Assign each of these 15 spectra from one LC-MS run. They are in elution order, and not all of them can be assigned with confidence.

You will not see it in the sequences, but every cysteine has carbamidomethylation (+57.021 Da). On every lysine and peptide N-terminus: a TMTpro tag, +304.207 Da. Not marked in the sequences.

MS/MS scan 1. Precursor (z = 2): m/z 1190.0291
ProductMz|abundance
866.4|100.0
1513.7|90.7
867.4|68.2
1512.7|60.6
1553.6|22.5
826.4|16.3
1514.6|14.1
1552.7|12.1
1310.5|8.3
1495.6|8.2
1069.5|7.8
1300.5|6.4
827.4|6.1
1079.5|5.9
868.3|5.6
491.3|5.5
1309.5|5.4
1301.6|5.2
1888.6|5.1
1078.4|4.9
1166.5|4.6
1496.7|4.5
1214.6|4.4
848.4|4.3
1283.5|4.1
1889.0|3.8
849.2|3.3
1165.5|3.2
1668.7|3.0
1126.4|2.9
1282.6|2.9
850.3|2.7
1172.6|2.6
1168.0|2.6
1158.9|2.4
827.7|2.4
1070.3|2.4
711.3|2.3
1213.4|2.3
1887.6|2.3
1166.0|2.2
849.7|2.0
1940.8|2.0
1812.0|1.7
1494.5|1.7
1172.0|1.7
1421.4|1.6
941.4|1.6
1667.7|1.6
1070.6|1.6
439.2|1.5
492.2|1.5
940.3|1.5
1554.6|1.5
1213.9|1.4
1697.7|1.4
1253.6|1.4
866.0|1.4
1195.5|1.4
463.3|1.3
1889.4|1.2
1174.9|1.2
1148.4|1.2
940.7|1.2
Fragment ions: 866.4 -> y7+, 867.4 -> y7+ isotope, 1512.7 -> b11+, 826.4 -> b4+, 1552.7 -> y14+, 1495.6 -> b11-NH3+, 1069.5 -> b6+, 1300.5 -> b9+, 827.4 -> b4+ isotope, 491.3 -> b1+, 1309.5 -> y12+, 1301.6 -> b9+ isotope, 1078.4 -> y9+, 1496.7 -> b11-NH3+ isotope, 848.4 -> y7-H2O+, 1283.5 -> b9-NH3+, 1165.5 -> y10+, 1668.7 -> a13+, 1126.4 -> b7+, 1282.6 -> b9-H2O+, 1070.3 -> b6+ isotope, 711.3 -> b3+, 1213.4 -> b8+, 1887.6 -> y17+, 439.2 -> y3+, 492.2 -> b1+ isotope, 1195.5 -> b8-H2O+
Potential peptides:
1) WGYDNEGSSPDPSNETYR at M+1 (moderate)
2) WGYDNEGSSPDPSN(+0.98)ETYR (very weak)
Either deamidation, or the instrument picked a heavier isotope.
Protein match: Zinc carboxypeptidase (KY5_1872c, A0A291Q522)
Location: 273-290

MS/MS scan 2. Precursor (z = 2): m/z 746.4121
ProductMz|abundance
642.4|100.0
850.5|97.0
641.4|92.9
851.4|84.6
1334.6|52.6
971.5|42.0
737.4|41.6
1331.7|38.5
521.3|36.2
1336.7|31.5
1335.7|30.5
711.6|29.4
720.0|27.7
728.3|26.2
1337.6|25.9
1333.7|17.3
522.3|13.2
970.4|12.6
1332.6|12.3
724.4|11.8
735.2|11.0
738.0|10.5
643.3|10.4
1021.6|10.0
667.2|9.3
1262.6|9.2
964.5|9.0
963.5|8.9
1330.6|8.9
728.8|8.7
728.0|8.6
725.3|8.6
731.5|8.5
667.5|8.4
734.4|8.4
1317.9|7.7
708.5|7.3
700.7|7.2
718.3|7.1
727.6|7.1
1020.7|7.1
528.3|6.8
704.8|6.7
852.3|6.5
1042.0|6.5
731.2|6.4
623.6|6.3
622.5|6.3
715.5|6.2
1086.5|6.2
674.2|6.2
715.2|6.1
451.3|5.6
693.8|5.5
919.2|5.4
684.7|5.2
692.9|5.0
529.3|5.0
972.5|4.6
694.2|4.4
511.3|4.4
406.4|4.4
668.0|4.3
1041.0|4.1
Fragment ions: 850.5 -> b5+, 641.4 -> y6+, 521.3 -> b2+, 522.3 -> b2+ isotope, 970.4 -> y9+, 963.5 -> b6+, 1020.7 -> b7+, 528.3 -> y5+, 511.3 -> y5-NH3+, 406.4 -> b1+
Potential peptides:
1) TDTLDLGPQAR at M+1 (very strong)
Protein match: Mycothiol-dependent maleylpyruvate isomerase metal-binding domain-containing protein (KY5_1801c, A0A291Q536)
Location: 2-12

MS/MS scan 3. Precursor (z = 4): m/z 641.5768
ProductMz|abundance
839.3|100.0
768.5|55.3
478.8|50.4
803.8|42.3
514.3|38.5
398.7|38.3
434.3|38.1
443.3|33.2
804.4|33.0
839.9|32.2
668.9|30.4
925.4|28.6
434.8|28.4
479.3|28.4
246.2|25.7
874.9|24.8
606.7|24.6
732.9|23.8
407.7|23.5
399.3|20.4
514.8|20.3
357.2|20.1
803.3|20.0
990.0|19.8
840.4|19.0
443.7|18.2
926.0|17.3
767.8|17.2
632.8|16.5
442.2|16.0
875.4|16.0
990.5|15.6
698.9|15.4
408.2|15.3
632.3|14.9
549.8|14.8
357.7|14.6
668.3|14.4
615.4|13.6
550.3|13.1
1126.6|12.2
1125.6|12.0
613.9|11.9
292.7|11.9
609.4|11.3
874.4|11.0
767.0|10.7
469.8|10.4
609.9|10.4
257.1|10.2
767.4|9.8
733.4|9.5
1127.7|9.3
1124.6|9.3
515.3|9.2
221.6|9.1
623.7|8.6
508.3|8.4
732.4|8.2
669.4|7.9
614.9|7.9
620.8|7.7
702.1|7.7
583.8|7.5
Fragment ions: 839.3 -> y15++, 478.8 -> b7++, 803.8 -> y14++, 514.3 -> b8++, 443.3 -> b6++, 925.4 -> y17++, 246.2 -> y2+, 874.9 -> y16++, 407.7 -> b5++, 357.2 -> b4++, 990.0 -> y18++, 767.8 -> y13++, 442.2 -> b1+, 698.9 -> b12++, 549.8 -> b9++, 668.3 -> y11++, 613.9 -> b10++, 292.7 -> b3++, 257.1 -> b2++, 733.4 -> b13-H2O++, 221.6 -> b1++, 732.4 -> y12++
Potential peptides:
1) HAAETAAAAQGLSDRPWYDAR at M+2 (very strong)
Protein match: Cys-tRNA(Pro) deacylase YbaK (KY5_1678, A0A291Q5B6)
Location: 418-438

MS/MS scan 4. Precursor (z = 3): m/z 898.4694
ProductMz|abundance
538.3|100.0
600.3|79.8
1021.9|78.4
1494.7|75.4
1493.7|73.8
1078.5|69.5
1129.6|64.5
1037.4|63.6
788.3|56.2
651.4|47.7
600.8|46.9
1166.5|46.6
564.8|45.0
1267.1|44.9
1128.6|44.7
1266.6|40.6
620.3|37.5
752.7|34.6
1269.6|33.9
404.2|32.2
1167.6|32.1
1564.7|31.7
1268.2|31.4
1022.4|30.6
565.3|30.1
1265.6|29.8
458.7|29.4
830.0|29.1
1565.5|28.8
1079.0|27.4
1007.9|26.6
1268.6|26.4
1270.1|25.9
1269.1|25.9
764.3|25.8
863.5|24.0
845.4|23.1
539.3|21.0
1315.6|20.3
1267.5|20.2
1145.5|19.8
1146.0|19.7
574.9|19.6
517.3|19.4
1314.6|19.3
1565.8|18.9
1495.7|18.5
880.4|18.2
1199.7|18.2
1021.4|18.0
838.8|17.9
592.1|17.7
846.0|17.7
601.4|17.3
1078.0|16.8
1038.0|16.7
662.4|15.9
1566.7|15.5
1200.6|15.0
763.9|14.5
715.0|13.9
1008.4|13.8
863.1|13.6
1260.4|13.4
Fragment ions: 538.3 -> y2+, 600.3 -> y9++, 1021.9 -> b18++, 1494.7 -> b12+ isotope, 1493.7 -> b12+, 1078.5 -> b19++, 1037.4 -> y18++, 788.3 -> y4+, 651.4 -> y3+, 1166.5 -> b9+, 564.8 -> y8++, 1128.6 -> y8+, 620.3 -> b3+, 404.2 -> b1+, 1167.6 -> b9+ isotope, 1564.7 -> b13+, 1265.6 -> b10+, 458.7 -> y6++, 1565.5 -> b13+ isotope, 845.4 -> b6-H2O+ or y5+, 539.3 -> y2+ isotope, 1145.5 -> y20++, 1314.6 -> y10+, 1199.7 -> y9+, 1200.6 -> y9+ isotope, 763.9 -> y12++ or y20+++, 1008.4 -> y17++, 863.1 -> y14-H2O++
Potential peptides:
1) VTDGGESTDVIDAPDAGHISK at M+1 (very strong)
Protein match: FtsK/SpoIIIE family protein, putative EssC component of Type VII secretion system (KY5_4642c, A0A291QD03)
Location: 934-954

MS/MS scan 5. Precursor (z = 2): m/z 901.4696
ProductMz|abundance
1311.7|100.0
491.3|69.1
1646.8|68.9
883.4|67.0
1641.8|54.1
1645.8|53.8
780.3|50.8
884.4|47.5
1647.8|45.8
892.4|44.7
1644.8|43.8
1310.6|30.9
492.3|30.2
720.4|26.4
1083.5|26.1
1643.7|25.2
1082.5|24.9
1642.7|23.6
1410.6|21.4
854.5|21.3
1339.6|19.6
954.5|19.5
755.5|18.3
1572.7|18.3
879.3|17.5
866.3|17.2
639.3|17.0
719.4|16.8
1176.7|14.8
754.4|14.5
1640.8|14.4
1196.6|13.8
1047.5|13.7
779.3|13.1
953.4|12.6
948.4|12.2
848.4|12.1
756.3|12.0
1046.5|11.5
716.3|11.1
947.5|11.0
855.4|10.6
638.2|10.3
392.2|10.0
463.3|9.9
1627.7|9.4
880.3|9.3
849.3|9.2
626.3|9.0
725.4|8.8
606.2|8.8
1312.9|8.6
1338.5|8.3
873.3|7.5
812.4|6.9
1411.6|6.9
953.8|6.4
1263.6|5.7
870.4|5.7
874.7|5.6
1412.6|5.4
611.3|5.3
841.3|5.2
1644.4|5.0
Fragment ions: 491.3 -> y5+, 892.4 -> prec-H2O++, 1310.6 -> b9+, 492.3 -> y5+ isotope, 1082.5 -> b7+, 854.5 -> b5+, 755.5 -> b4+, 719.4 -> y7+, 953.4 -> b6+, 848.4 -> y8+, 1046.5 -> y10+, 947.5 -> y9+, 855.4 -> b5+ isotope, 392.2 -> b1+, 463.3 -> b2+, 626.3 -> b3+, 606.2 -> y6+, 1338.5 -> y12+
Potential peptides:
1) SAYEVVELDTGTGR at M+1 (very strong)
Protein match: Putative acyl-peptide hydrolase (KY5_6825, A0A291QK62)
Location: 357-370

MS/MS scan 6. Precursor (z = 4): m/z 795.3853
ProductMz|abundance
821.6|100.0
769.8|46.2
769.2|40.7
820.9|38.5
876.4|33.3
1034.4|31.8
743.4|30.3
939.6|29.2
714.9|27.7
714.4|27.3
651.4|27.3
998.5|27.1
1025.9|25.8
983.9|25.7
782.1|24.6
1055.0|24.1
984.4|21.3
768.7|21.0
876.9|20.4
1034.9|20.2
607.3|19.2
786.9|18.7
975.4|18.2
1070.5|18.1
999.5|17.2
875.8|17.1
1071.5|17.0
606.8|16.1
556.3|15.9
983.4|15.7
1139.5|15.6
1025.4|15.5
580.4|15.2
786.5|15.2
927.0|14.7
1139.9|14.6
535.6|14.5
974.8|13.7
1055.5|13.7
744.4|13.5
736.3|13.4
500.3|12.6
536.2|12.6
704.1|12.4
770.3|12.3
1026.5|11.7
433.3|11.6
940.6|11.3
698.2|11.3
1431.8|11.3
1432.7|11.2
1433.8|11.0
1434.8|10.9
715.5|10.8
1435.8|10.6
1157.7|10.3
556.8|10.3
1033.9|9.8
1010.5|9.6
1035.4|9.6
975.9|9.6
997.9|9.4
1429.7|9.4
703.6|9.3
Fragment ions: 769.8 -> y14++, 820.9 -> b12++, 876.4 -> y16++, 1034.4 -> y19++, 743.4 -> y6+, 998.5 -> b6+, 983.9 -> y18++, 607.3 -> a3+, 1070.5 -> y9+, 999.5 -> b6+ isotope, 744.4 -> y6+ isotope, 736.3 -> b4+
Potential peptides:
1) AVCTFDLTNTGRPGAQNPDDPENLDR at M+1 (moderate)
2) AVCTFDLTNTGRPGAQN(+0.98)PDDPENLDR (very weak)
3) AVCTFDLTNTGRPGAQ(+0.98)NPDDPENLDR (very weak)
Either deamidation, or the instrument picked a heavier isotope.
Protein match: Peptidase M6-like domain-containing protein (KY5_8028c, A0A291QND1)
Location: 592-617

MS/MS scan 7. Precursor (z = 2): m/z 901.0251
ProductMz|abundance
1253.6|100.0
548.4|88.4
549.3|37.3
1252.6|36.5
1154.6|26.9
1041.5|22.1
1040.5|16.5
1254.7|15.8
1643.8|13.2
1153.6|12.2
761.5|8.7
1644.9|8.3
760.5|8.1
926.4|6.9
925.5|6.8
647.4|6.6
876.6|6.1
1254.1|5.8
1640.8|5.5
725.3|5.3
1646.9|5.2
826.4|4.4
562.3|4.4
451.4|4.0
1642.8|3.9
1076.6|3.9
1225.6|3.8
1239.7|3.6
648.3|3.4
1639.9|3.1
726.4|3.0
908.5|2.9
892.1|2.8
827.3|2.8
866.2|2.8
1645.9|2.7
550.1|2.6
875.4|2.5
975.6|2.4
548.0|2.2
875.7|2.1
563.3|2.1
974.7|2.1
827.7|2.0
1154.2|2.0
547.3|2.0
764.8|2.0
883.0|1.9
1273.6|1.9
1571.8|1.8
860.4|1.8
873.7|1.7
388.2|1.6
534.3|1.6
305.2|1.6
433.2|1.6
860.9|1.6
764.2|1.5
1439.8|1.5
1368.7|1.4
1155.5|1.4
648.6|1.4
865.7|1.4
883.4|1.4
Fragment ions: 548.4 -> y2+, 549.3 -> y2+ isotope, 1252.6 -> b9+, 1040.5 -> b7+, 1153.6 -> b8+, 760.5 -> y4+, 925.5 -> b6+, 647.4 -> y3+, 725.3 -> b4+, 826.4 -> b5+, 562.3 -> b3+, 451.4 -> y1+, 648.3 -> y3+ isotope, 726.4 -> b4+ isotope, 908.5 -> b6-NH3+, 827.3 -> b5+ isotope, 875.4 -> y5+, 563.3 -> b3+ isotope, 974.7 -> y6+, 534.3 -> a3+
Potential peptides:
1) GAEYTVDLVPK at M+1 (very strong)

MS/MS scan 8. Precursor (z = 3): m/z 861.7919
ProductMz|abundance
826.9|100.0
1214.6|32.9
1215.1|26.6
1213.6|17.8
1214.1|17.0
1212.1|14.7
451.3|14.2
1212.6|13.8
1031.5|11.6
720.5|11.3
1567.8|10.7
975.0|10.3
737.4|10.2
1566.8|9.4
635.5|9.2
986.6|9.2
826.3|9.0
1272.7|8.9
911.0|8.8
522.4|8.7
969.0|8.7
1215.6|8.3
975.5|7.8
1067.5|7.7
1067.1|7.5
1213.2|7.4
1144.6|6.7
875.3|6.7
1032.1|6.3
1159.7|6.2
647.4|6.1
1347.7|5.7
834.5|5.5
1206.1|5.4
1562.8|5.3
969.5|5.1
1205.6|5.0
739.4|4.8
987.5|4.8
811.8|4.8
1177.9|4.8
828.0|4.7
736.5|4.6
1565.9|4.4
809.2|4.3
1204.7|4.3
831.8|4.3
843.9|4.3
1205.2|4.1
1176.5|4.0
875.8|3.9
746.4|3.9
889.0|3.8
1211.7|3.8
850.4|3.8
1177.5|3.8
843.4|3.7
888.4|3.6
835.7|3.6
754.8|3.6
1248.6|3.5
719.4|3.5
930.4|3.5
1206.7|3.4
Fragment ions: 451.3 -> y1+, 1031.5 -> b17++, 720.5 -> y11++, 975.0 -> b16++, 635.5 -> y3+, 911.0 -> b15++, 522.4 -> y2+, 969.0 -> y16++, 1067.1 -> b18++, 1144.6 -> b8+, 875.3 -> b14++, 647.4 -> b3+, 834.5 -> y5+, 754.8 -> b12++, 719.4 -> b11++, 930.4 -> b6+
Potential peptides:
1) NNNPGEVDAAEALQAQLAK with a sodium ion in place of a proton (+21.982 Da); the site is not settled (weak)

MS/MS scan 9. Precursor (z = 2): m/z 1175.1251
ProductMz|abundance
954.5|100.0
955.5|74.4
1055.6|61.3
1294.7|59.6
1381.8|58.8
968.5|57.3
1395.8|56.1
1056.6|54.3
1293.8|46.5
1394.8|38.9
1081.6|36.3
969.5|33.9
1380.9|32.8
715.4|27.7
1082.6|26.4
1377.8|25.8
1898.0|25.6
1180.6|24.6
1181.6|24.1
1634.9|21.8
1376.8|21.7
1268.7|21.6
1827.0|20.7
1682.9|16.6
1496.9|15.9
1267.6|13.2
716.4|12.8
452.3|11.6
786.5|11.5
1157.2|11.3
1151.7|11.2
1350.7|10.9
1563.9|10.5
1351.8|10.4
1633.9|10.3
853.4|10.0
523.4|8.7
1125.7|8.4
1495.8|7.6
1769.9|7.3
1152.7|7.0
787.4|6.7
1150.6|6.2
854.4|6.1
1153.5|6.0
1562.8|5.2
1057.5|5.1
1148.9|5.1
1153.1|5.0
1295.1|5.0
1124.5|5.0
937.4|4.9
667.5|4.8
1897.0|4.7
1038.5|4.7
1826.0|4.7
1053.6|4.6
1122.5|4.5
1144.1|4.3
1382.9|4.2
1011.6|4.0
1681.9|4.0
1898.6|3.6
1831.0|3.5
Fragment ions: 954.5 -> y10+, 955.5 -> y10+ isotope, 1055.6 -> y11+, 968.5 -> b7+, 1293.8 -> b10+, 1394.8 -> b11+, 1081.6 -> b8+, 969.5 -> b7+ isotope, 1380.9 -> y14+, 715.4 -> y7+, 1082.6 -> b8+ isotope, 1377.8 -> b11-NH3+, 1180.6 -> b9+, 1376.8 -> b11-H2O+, 1267.6 -> y13+, 716.4 -> y7+ isotope, 452.3 -> b1+, 786.5 -> y8+, 1151.7 -> y12-NH3+, 1633.9 -> b14+, 853.4 -> b6+, 523.4 -> b2+, 1495.8 -> y15+, 787.4 -> y8+ isotope, 1150.6 -> y12-H2O+, 854.4 -> b6+ isotope, 1562.8 -> b13+, 937.4 -> y10-NH3+, 667.5 -> b4+, 1897.0 -> y20+, 1038.5 -> y11-NH3+, 1826.0 -> y19+, 1053.6 -> a8+, 1681.9 -> y17+
Potential peptides:
1) FAGSGEDLVITPAAPVASGER at M+1 (very strong)
Protein match: Aminopeptidase N (KY5_5922, A0A291QGK6)
Location: 117-137

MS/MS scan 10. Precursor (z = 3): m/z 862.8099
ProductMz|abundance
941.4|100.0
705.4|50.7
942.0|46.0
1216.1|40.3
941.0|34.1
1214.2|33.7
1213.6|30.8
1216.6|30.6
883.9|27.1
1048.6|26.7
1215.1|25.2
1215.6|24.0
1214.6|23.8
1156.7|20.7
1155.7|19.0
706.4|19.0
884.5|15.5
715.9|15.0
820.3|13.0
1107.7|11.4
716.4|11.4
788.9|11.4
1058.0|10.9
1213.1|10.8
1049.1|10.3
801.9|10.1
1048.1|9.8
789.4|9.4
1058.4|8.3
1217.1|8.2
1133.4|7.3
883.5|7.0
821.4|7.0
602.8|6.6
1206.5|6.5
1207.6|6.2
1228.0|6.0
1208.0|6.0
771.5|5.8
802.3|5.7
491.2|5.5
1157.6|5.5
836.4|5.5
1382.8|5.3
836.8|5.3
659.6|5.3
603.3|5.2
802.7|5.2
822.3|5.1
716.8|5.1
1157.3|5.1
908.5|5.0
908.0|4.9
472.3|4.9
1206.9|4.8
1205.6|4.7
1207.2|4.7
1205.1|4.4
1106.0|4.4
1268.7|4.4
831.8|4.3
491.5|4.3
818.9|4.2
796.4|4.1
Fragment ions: 941.4 -> y17++, 705.4 -> b4+, 883.9 -> y16++, 1156.7 -> b19++, 1155.7 -> y11+, 706.4 -> b4+ isotope, 715.9 -> b10++, 820.3 -> b5+, 1058.0 -> b17++, 1048.1 -> y19++, 1058.4 -> y10+, 821.4 -> b5+ isotope, 771.5 -> y7+, 802.3 -> b5-H2O+, 491.2 -> b2+, 908.0 -> b14++, 472.3 -> y4+, 1268.7 -> y12+
Potential peptides:
1) ADVDDRVELLPTGELGEVVVR at M+1 (very strong)
Protein match: Long-chain-fatty-acid--CoA ligase (KY5_7307, A0A291QLK2)
Location: 338-358

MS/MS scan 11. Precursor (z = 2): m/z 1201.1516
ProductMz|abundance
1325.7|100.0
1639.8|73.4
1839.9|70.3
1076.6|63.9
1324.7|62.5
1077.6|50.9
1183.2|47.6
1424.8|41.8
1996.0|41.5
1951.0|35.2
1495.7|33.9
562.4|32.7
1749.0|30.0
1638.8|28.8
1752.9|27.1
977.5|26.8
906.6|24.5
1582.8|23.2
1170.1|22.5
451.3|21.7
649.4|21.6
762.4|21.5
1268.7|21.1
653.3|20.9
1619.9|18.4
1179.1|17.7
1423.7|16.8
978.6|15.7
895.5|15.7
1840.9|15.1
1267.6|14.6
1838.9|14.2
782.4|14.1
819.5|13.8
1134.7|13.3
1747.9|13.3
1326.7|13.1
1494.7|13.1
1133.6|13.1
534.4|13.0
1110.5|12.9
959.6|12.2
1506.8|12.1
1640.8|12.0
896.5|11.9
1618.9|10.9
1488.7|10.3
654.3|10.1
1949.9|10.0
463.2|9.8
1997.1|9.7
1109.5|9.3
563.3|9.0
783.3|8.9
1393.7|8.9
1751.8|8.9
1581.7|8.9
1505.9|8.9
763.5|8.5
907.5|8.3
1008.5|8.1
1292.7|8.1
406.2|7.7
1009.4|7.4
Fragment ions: 1076.6 -> b9+, 1324.7 -> y12+, 1077.6 -> b9+ isotope, 562.4 -> b3+, 1638.8 -> y16+, 977.5 -> b8+, 906.6 -> b7+, 451.3 -> y3+, 649.4 -> b4+, 762.4 -> b5+, 653.3 -> y5+, 1423.7 -> y13+, 978.6 -> b8+ isotope, 895.5 -> y7+, 1267.6 -> y11+, 1838.9 -> y18+, 782.4 -> y6+, 819.5 -> b6+, 1747.9 -> b16+, 1494.7 -> y14+, 1133.6 -> b10+, 534.4 -> a3+, 959.6 -> b8-H2O+, 1618.9 -> b15+, 654.3 -> y5+ isotope, 1949.9 -> b18+, 463.2 -> b2+, 1109.5 -> y9+, 563.3 -> b3+ isotope, 783.3 -> y6+ isotope, 1751.8 -> y17+, 1581.7 -> y15+, 1505.9 -> b14+, 763.5 -> b5+ isotope, 907.5 -> b7+ isotope, 1008.5 -> y8+, 406.2 -> b1+
Potential peptides:
1) TGVSLGSAVGGTTLLESDYIR at M+1 (very strong)
Protein match: Polyketide beta-ketoacyl synthase (KY5_6669c, A0A291QJI6)
Location: 100-120

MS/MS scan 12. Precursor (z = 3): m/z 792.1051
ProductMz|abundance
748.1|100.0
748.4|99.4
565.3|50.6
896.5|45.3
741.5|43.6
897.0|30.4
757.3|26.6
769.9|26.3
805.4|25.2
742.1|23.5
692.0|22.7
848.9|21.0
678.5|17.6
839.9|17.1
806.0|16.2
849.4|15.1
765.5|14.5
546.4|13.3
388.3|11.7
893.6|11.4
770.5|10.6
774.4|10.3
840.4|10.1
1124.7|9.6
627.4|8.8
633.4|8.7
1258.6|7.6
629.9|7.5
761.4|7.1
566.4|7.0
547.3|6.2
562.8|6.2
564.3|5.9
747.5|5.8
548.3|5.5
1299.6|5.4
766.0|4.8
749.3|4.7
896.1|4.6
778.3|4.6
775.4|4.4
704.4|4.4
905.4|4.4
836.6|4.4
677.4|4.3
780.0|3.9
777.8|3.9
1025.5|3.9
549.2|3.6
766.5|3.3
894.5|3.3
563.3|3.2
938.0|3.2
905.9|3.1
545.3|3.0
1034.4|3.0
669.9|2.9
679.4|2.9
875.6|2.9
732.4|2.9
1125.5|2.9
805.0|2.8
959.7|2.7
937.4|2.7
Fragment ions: 565.3 -> y2+, 896.5 -> b14-H2O++, 741.5 -> b10++, 769.9 -> b11++, 805.4 -> b12++, 692.0 -> b9++, 848.9 -> b13++, 678.5 -> y3+, 839.9 -> b13-H2O++, 765.5 -> y4+, 893.6 -> y6+, 1124.7 -> b7+, 627.4 -> b8++, 566.4 -> y2+ isotope, 747.5 -> y4-H2O+, 836.6 -> y5+, 1025.5 -> b6+, 894.5 -> y6+ isotope, 679.4 -> y3+ isotope, 875.6 -> y6-H2O+, 1125.5 -> b7+ isotope
Potential peptides:
1) TVYELDVEEVGASLKN (very strong)
Protein match: Single-stranded DNA-binding protein (KY5_4036c, A0A291QC54)
Location: 97-112
Specificity: one end was not made by the enzyme

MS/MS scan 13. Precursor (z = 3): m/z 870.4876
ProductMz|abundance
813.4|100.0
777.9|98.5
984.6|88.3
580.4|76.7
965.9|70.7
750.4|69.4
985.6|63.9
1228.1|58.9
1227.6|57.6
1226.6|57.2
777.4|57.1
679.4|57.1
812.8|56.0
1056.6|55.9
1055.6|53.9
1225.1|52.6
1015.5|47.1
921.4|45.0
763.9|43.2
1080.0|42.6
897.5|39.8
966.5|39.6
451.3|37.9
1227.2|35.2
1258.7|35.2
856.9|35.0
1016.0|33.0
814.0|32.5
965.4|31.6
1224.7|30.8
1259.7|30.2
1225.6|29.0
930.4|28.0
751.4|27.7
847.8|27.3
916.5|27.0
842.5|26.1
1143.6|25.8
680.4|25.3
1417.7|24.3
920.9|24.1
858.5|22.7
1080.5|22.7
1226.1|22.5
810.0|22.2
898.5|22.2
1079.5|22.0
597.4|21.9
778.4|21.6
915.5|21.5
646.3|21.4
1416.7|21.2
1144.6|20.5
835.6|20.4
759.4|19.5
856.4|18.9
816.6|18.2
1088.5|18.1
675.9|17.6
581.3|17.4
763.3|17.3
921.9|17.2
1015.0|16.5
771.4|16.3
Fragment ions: 813.4 -> b13++, 984.6 -> y6+, 580.4 -> y2+, 965.9 -> b16++, 750.4 -> y4+, 985.6 -> y6+ isotope, 777.4 -> b12++, 679.4 -> y3+, 1055.6 -> y7+, 1015.5 -> b17++, 1080.0 -> b18++, 897.5 -> y5+, 451.3 -> y1+, 1258.7 -> b9+, 856.9 -> b14++, 1259.7 -> b9+ isotope, 930.4 -> b15++, 751.4 -> y4+ isotope, 916.5 -> y15-H2O++, 1143.6 -> b8+, 898.5 -> y5+ isotope, 915.5 -> b6+, 646.3 -> b3+, 1416.7 -> b11+, 1144.6 -> b8+ isotope, 759.4 -> b4+, 816.6 -> b5+, 1088.5 -> y18++, 675.9 -> y10++, 581.3 -> y2+ isotope
Potential peptides:
1) ELVLGVLDDTGHASFAVEK at M+1 (very strong)
Protein match: Ferritin-like domain-containing protein (KY5_5275, A0A291QFQ9)
Location: 178-196

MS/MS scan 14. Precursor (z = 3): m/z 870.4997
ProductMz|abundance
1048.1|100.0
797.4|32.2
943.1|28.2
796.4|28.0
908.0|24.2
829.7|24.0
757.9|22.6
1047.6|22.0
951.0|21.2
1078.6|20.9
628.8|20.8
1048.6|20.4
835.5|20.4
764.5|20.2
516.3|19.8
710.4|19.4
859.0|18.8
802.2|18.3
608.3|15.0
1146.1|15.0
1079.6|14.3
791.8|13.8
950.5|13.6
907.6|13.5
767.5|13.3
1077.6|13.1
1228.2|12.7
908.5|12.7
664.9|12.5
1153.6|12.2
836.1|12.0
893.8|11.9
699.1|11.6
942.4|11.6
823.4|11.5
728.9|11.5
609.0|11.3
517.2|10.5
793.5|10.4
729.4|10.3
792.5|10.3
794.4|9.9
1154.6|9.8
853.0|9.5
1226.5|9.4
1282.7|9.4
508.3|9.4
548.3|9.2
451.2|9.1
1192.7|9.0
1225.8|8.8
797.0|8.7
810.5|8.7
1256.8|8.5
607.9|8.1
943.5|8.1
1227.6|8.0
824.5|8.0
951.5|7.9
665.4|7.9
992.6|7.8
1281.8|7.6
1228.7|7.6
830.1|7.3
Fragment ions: 1078.6 -> y7-H2O+, 710.4 -> y4+, 802.2 -> y12++, 907.6 -> b5+, 1077.6 -> b7+, 1153.6 -> y8+, 893.8 -> b13++, 823.4 -> y5+, 793.5 -> b4+, 1154.6 -> y8+ isotope, 508.3 -> y2+, 451.2 -> y1+, 607.9 -> b8++, 992.6 -> y6-NH3+, 1281.8 -> y9+
Potential peptides:
1) IFLDNVAHIQGSWLTTGK at M+1 (strong)
Protein match: Cyclic dehypoxanthine futalosine synthase (mqnC, A0A291QE57)
Location: 284-301

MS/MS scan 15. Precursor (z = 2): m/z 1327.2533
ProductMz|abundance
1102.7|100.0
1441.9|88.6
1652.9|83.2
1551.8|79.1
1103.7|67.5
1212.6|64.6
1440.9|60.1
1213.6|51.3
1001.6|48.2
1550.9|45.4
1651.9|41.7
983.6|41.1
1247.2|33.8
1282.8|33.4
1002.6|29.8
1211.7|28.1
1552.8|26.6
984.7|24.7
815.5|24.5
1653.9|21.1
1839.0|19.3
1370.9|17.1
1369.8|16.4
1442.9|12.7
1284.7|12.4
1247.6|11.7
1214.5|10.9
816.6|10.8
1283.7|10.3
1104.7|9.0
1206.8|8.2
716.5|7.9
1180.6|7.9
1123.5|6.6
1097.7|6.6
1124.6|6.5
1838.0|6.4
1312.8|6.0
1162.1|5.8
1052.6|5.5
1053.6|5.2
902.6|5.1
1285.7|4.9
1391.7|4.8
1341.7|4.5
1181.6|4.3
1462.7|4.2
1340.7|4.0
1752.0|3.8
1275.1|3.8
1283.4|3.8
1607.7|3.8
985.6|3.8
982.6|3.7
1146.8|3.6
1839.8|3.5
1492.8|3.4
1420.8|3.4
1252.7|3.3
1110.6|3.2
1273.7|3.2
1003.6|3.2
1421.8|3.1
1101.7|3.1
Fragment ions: 1102.7 -> b9+, 1652.9 -> y17+, 1551.8 -> y16+, 1103.7 -> b9+ isotope, 1440.9 -> b13+, 1213.6 -> y12+, 1001.6 -> b8+ or y10+, 983.6 -> b8-H2O+, 1552.8 -> y16+ isotope, 984.7 -> b8-H2O+ isotope, 815.5 -> b6+, 1653.9 -> y17+ isotope, 1839.0 -> y19+, 1370.9 -> b12+ isotope, 1369.8 -> b12+, 1284.7 -> y13+, 1214.5 -> y12+ isotope, 816.6 -> b6+ isotope, 716.5 -> b5+, 1312.8 -> b11+, 902.6 -> b7+, 1285.7 -> y13+ isotope, 1341.7 -> y14+, 1752.0 -> y18+, 1839.8 -> y19+ isotope
Potential peptides:
1) AGLAVVSVTPLGAPN(+0.98)PLSMIEVAAA (moderate)
2) AGLAVVSVTPLGAPNPLSMIEVAAA at M+1 (very weak)
Either deamidation, or the instrument picked a heavier isotope.
Protein match: O-methyltransferase, family 2 (KY5_6801, A0A291QJB7)
Location: 320-344

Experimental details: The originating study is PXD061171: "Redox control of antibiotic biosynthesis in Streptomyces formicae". The sample was taken from Streptomyces formicae. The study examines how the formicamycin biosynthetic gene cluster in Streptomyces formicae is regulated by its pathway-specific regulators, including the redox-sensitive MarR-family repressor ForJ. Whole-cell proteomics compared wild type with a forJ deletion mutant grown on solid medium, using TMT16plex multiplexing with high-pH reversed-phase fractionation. The sample: material: whole-cell biomass; medium: SFM agar; time: 5 days growth. The peptides result from digestion with trypsin. Fragment spectra were generated by CID and measured on Orbitrap Eclipse. Low-resolution MS/MS; allow 0.5 m/z on fragment masses.